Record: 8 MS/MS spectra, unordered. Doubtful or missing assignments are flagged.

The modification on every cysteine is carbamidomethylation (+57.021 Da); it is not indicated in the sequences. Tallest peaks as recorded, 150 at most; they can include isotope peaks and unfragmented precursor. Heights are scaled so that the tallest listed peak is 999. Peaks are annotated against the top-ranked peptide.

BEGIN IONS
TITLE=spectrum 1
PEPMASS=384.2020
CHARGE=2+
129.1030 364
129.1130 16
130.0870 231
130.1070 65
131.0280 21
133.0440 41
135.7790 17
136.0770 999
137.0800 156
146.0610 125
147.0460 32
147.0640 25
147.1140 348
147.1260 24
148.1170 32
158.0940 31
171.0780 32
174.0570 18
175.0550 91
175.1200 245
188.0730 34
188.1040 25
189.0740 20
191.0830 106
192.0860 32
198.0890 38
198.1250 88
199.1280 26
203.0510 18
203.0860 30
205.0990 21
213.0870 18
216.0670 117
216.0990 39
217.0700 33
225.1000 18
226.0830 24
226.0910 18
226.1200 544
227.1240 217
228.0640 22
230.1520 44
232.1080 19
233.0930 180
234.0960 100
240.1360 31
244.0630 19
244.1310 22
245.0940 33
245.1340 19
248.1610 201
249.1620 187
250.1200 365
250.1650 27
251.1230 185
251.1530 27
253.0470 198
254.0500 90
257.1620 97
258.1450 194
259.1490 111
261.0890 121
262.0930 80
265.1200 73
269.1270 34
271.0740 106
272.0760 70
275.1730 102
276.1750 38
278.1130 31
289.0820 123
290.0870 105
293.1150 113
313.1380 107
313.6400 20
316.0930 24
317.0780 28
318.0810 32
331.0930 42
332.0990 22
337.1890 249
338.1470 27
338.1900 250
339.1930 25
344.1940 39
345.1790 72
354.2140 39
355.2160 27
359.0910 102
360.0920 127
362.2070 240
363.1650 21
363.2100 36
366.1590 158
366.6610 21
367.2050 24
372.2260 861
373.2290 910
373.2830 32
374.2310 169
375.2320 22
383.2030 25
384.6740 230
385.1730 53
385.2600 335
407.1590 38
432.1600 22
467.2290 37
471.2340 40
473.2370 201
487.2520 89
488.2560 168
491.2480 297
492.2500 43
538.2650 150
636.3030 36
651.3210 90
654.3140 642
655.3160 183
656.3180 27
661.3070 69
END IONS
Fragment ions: nothing assigned
Leading candidate: unknown
Observed mass: 766.389 Da

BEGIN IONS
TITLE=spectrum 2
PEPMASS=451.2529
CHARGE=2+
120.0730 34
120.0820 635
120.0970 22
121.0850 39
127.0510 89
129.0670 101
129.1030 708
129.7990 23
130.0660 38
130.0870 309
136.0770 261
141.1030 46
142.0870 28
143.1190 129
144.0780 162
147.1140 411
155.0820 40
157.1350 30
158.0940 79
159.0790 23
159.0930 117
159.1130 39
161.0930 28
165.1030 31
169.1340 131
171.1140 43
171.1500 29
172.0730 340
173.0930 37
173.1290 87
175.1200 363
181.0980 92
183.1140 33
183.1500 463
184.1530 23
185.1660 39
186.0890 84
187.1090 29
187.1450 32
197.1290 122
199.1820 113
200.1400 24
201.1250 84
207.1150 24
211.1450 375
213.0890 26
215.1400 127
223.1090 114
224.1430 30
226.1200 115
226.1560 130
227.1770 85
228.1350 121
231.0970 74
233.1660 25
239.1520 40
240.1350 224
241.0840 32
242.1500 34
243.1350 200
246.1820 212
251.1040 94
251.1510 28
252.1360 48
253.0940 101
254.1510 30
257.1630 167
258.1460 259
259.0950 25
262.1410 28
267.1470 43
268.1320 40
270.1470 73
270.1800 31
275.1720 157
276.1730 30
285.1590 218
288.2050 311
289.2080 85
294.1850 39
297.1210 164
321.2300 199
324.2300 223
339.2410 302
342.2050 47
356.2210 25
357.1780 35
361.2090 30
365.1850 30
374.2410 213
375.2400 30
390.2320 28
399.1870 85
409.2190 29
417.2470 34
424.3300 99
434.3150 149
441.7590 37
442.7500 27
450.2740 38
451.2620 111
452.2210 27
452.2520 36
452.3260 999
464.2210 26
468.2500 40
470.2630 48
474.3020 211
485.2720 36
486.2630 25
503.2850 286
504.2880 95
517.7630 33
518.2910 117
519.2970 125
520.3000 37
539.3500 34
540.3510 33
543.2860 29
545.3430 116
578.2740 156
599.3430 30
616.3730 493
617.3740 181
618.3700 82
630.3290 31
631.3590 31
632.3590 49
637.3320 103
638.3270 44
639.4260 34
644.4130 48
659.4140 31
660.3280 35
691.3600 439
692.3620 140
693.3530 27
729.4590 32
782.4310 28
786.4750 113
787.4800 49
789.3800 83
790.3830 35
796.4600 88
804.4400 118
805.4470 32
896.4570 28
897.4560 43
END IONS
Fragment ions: nothing assigned
Leading candidate: no reliable match
Observed mass: 900.491 Da

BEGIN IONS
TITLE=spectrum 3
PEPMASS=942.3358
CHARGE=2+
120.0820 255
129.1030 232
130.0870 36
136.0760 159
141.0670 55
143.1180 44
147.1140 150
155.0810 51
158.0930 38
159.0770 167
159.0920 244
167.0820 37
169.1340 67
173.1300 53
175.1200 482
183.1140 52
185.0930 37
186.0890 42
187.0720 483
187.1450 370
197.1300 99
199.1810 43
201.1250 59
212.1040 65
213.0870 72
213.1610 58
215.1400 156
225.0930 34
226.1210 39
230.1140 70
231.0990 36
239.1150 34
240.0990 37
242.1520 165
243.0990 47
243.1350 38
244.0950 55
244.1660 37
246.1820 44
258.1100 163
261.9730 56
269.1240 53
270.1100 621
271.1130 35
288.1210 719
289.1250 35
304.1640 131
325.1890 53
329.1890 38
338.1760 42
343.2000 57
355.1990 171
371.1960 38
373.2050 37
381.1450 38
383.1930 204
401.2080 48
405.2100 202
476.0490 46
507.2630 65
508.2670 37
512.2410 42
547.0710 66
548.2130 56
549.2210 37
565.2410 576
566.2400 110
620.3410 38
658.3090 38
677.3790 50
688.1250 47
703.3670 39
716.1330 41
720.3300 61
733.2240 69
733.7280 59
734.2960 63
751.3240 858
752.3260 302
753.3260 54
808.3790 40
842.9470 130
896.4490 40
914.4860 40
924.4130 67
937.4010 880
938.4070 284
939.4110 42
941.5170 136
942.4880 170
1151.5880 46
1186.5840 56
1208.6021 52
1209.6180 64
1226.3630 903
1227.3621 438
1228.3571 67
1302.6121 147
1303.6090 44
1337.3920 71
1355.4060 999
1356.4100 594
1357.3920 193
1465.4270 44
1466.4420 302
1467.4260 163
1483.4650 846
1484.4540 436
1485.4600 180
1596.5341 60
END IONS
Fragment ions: nothing assigned
Leading candidate: unknown
Observed mass: 1882.657 Da

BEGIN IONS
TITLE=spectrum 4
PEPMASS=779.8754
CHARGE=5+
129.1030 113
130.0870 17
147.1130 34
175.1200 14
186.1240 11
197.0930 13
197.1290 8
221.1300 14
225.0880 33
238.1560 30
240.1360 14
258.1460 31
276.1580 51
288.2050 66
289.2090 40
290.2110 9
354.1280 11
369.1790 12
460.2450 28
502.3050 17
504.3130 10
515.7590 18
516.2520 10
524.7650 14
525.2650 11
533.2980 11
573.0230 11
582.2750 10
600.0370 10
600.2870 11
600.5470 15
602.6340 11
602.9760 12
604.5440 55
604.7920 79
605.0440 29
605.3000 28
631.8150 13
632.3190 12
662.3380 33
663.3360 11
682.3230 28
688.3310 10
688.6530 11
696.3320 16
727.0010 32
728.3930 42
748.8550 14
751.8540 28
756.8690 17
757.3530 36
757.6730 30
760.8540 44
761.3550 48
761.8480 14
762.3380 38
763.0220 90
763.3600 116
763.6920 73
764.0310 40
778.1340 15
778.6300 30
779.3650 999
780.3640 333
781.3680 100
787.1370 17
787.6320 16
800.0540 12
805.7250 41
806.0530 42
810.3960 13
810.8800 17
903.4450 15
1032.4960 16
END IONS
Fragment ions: nothing assigned
Leading candidate: unidentified
Observed mass: 3894.341 Da

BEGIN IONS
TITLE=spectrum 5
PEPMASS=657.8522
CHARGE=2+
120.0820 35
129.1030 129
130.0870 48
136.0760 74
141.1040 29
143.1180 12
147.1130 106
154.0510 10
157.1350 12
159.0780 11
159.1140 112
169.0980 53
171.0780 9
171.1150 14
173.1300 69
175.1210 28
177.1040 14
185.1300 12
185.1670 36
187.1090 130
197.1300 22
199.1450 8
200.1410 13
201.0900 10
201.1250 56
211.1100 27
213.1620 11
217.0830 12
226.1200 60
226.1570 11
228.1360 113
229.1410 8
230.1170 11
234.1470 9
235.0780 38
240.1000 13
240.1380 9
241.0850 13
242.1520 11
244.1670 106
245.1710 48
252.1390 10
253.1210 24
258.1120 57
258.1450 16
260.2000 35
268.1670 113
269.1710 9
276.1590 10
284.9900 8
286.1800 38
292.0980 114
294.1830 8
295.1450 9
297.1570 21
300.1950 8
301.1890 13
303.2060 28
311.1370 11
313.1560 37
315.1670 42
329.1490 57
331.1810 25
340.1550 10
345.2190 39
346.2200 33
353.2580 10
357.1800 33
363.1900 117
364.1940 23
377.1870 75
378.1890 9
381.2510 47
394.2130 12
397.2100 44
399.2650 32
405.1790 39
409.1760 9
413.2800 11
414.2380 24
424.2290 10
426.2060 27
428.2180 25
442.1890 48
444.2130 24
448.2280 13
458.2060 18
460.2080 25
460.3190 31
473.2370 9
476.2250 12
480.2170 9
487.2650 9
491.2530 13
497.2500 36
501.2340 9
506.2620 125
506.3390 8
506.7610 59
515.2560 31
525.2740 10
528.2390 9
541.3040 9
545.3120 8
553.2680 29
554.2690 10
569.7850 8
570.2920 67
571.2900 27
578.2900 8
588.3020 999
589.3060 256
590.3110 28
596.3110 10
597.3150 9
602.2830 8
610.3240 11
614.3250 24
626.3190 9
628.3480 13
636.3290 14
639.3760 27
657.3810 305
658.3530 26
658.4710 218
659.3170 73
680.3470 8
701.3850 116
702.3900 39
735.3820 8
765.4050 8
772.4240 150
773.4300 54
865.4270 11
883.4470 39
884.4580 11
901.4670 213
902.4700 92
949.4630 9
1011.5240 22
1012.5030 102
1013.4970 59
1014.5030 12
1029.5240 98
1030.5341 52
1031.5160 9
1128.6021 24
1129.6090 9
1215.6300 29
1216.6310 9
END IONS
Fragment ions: y1 147.1130 | y6 588.3020 | y7 701.3850 | b2 228.1360 | b3 315.1670 | b6 614.3250 | y1-H2O 129.1030 | y1-NH3 130.0870 | y2-NH3 201.1250 | y3-H2O 301.1890 | y6-H2O 570.2920 | b2-NH3 211.1100 | b3-H2O 297.1570 | b6-H2O 596.3110 | a2 200.1410 | b2 13C 229.1410 | y6-H2O 13C 571.2900 | y6 13C 589.3060 | y6 13C2 590.3110 | y7 13C 702.3900
Leading candidate: NISLADLDPGTAK
Match confidence: 0.40
Runners-up: NISLADLPDGTAK [0.05]
The order of two neighbouring residues is in doubt.
Observed mass: 1313.690 Da

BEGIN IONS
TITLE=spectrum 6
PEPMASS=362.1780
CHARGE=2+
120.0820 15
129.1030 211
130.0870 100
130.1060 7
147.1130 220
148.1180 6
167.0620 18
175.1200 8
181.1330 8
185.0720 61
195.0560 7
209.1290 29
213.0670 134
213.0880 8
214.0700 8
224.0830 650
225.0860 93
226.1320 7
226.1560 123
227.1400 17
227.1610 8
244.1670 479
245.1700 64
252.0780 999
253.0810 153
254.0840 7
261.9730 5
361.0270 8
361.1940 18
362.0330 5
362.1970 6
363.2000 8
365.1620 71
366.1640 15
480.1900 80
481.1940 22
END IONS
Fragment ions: nothing assigned
Leading candidate: not identified
Observed mass: 722.341 Da

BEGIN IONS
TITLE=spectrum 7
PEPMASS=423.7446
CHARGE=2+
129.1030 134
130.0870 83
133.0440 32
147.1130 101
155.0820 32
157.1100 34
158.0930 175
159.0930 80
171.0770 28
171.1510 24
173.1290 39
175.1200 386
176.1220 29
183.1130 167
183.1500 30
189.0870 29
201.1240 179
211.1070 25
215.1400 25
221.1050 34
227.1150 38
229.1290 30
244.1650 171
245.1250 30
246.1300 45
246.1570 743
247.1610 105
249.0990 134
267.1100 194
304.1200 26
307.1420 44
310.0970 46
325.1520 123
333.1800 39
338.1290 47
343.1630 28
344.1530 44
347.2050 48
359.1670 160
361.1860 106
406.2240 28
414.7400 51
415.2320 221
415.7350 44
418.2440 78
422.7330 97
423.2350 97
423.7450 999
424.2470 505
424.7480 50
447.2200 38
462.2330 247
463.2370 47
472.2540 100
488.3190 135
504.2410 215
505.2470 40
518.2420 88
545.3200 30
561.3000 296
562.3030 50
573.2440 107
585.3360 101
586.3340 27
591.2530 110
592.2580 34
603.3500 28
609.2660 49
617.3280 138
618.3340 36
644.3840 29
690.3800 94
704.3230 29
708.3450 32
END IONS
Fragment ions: y1 175.1200 | y4 488.3190 | y5 603.3500 | y6 690.3800 | b3 359.1670 | b4 472.2540 | b5 585.3360 | y1-H2O 157.1100 | y1-NH3 158.0930 | y2-NH3 245.1250 | b2-NH3 227.1150 | precursor-H2O++ 414.7400 | precursor-NH3++ 415.2320 | precursor++ 423.7450 | y1 13C 176.1220 | precursor-NH3++ 13C 415.7350 | precursor++ 13C 424.2470 | precursor++ 13C2 424.7480 | b5 13C 586.3340
Leading candidate: RSDLLSR
Match confidence: 0.95
Chemical formula: C34H63N13O12
Monoisotopic mass: 845.4719 Da
Precursor error: +3.2 ppm
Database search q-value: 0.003
Observed mass: 845.475 Da

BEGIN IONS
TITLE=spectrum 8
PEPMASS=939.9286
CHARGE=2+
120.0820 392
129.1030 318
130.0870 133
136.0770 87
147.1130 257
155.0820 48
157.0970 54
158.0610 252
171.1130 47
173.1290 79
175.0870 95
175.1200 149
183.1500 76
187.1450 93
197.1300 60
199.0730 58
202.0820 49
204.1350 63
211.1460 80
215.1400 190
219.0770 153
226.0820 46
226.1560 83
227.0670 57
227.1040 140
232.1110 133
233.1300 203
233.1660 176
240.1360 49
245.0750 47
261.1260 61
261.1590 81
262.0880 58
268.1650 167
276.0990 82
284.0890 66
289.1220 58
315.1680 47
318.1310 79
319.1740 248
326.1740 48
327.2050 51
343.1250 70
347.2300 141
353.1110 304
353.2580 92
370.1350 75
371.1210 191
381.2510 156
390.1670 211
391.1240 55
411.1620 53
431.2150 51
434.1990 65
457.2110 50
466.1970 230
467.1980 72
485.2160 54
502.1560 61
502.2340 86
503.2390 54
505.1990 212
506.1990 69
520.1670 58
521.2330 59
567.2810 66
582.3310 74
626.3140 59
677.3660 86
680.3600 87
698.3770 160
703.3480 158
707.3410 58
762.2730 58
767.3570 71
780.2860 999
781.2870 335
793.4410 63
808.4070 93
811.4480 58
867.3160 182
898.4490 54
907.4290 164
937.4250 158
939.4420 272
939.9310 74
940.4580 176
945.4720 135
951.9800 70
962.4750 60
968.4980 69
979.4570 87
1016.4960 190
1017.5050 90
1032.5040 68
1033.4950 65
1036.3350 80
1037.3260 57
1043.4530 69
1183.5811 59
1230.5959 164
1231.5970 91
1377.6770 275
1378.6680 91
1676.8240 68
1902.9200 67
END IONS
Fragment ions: nothing assigned
Leading candidate: unidentified
Observed mass: 1877.843 Da

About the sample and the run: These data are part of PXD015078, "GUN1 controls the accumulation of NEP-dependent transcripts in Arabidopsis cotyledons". The analysed material came from Arabidopsis thaliana. Proteins were digested with trypsin. The measurements were made on Q Exactive.